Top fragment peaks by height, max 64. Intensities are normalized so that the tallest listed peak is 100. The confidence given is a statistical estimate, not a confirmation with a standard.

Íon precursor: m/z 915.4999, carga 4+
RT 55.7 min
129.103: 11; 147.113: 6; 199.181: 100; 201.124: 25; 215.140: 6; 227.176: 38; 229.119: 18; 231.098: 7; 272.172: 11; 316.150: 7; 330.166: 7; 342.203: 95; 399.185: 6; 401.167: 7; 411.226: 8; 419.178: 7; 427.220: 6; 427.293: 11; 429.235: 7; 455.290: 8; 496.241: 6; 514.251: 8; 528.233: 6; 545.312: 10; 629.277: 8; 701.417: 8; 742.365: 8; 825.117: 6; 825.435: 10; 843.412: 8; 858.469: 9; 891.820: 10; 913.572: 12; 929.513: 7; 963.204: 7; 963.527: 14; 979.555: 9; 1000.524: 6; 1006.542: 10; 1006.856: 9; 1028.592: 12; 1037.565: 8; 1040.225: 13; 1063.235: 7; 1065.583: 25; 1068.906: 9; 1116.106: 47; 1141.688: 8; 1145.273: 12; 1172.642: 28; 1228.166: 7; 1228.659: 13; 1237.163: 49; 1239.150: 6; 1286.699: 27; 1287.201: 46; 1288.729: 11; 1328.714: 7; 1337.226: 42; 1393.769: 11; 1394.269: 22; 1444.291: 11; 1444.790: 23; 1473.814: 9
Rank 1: IIDLSTETLTVEITGDEQKVNAFLDLVRPMGIK
ID confidence: confident
Could also be: none
Modifications: none
Molecular formula: C162H272N40O53S
Calculated monoisotopic mass: 3657.9539 Da
Precursor error: +4.5 ppm
Bonds covered: 19 of 32
Species: Methanococcus maripaludis
Fragment ions: 129.103 [y1-H2O]; 147.113 [y1]; 199.181 [a2]; 201.124 [LS internal]; 215.140 [TL internal]; 227.176 [b2]; 229.119 [ID internal]; 231.098 [TE internal]; 316.150 [DLS internal]; 330.166 [TVE internal]; 342.203 [b3]; 419.178 [STET internal]; 427.293 [a4]; 429.235 [IDLS internal]; 455.290 [b4]; 545.312 [y5]; 701.417 [y6]; 825.117 [y22 3+]; 891.820 [y24 3+]; 913.572 [y8]; 929.513 [y25 3+]; 963.204 [y26 3+]; 979.555 [y17 2+]; 1028.592 [y9]; 1065.583 [y19 2+]; 1068.906 [y29 3+]; 1116.106 [y20 2+]; 1141.688 [y10]; 1172.642 [y21 2+]; 1228.166 [y22-H2O 2+]; 1228.659 [y22-NH3 2+]; 1237.163 [y22 2+]; 1286.699 [y23 2+]; 1287.201 [y23 2+ 13C]; 1328.714 [y24-NH3 2+]; 1337.226 [y24 2+]; 1393.769 [y25 2+]; 1394.269 [y25 2+ 13C]; 1444.291 [y26 2+]; 1444.790 [y26 2+ 13C]; 1473.814 [y13]

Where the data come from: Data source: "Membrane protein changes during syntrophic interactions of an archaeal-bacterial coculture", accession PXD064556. Species listed for the study: Nitratidesulfovibrio vulgaris str. Hildenborough and Methanococcus maripaludis S2. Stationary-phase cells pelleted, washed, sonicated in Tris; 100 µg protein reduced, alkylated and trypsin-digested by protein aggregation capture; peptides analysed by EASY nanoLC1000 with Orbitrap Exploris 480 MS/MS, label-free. The sample: treatment: monoculture; material: whole cells; medium: CCMA medium, anaerobic, 37 °C; time: stationary phase. Protease: trypsin. Note that the data were acquired on Orbitrap Exploris 480 with HCD fragmentation.